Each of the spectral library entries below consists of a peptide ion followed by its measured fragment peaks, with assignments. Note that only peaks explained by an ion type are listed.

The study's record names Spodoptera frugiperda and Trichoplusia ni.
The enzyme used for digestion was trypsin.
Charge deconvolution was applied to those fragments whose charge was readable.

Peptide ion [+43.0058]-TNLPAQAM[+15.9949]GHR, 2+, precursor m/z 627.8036
145.063 1 b1
175.119 4 y1
241.093 34 b2-H2O
242.073 2 b2-NH3
259.103 16 b2
344.192 7 a3
372.186 3 b3
587.266 3 y5
715.336 3 y6
786.369 6 y7
819.422 53 y8-CH4SO
883.422 100 y8
Probability correct: 0.85